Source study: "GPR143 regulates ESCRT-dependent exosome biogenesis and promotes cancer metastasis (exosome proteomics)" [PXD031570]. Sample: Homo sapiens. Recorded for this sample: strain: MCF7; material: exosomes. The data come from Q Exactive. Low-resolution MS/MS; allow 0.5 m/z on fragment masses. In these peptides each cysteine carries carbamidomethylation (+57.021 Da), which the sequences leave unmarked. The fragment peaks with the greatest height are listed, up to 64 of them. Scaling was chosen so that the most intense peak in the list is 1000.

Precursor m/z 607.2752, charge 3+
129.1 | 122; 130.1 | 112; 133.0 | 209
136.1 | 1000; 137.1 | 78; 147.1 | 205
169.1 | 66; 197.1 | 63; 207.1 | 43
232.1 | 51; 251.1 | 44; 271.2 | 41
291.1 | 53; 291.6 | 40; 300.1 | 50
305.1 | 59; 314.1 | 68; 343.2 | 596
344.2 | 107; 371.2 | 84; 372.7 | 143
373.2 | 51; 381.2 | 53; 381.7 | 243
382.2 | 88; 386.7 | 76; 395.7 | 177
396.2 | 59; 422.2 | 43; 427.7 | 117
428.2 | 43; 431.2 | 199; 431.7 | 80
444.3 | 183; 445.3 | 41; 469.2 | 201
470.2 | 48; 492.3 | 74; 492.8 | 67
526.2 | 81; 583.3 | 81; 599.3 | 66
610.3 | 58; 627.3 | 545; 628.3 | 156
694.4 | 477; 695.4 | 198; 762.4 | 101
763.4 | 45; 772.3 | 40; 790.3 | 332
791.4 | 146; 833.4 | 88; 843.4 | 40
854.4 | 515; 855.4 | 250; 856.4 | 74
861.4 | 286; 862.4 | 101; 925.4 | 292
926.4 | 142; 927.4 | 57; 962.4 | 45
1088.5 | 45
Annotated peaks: y_1-H2O = 129.1 | y_1 = 147.1 | b_2 = 251.1 | b_8-H3PO4++ = 396.2 | b_9-H3PO4++ = 444.3 | y_5 = 469.2 | y_5 iso1 = 470.2 | b_16-H3PO4+++ = 526.2 | y_6 = 583.3 | b_12-H3PO4++ = 627.3 | y_14++ = 694.4 | b_8-H3PO4 = 790.3 | b_8-H3PO4 iso1 = 791.4 | y_11 = 1088.5
Putative peptide: [+42.0106]-HAT[+79.9663]ATKGVPAT[+79.9663]NPAPGK, medium, 75%; else [+42.0106]-HATAT[+79.9663]KGVPAT[+79.9663]NPAPGK, very low, 10%; else [+42.0106]-HAT[+79.9663]ATKGVAPT[+79.9663]NPAPGK, very low, 10%
Protein match: Chromobox protein homolog 2 (CBX2, Q14781); Position in protein: 374-390; Measured neutral mass: 1818.804 Da